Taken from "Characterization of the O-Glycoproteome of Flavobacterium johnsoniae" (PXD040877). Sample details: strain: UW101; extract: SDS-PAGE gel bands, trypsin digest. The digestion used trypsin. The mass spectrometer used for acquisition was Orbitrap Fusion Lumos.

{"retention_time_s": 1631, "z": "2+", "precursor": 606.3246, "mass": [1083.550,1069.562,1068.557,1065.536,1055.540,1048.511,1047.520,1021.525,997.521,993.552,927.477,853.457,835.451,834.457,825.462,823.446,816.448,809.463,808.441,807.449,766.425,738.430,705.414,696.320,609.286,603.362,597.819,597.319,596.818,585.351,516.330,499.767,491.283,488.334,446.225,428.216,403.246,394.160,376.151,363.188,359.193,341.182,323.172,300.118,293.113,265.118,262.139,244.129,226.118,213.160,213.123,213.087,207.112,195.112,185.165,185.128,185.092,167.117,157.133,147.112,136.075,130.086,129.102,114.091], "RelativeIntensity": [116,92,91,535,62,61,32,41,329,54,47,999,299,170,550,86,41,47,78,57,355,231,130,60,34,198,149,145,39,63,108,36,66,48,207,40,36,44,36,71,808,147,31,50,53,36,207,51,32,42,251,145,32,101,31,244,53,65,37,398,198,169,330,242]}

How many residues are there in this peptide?
The peptide is 10 residues long.

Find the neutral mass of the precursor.
1210.635 Da, obtained as 2 × (m/z − 1.00728).

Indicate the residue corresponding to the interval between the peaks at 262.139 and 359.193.
That is a gap of 97.054, so it matches proline (P) (residue mass 97.053).

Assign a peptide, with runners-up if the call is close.
RFVLSYSPDK
Posterior probability: 99%

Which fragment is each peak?
129.10: y1-H2O | 130.09: y1-NH3 | 136.08: Y immonium | 147.11: y1 | 185.09: int SP | 185.17: int VL-CO | 213.09: int PD | 213.16: int VL | 244.13: y2-H2O | 262.14: y2 | 300.12: int SPD | 341.18: y3-H2O | 359.19: y3 | 403.25: b3 | 428.22: y4-H2O | 446.23: y4 | 488.33: a4 | 516.33: b4 | 585.35: b5-H2O | 597.32: parent-H2O++ | 597.82: parent-H2O++ iso1 | 603.36: b5 | 609.29: y5 | 696.32: y6 | 738.43: a6 | 766.43: b6 | 825.46: a7 | 835.45: b7-H2O | 853.46: b7 | 1047.52: b9-H2O | 1048.51: b9-NH3 | 1055.54: y9 | 1065.54: b9

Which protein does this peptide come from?
T9SS type A sorting domain-containing protein (Fjoh_3108, A5FF99), residues 183 to 192.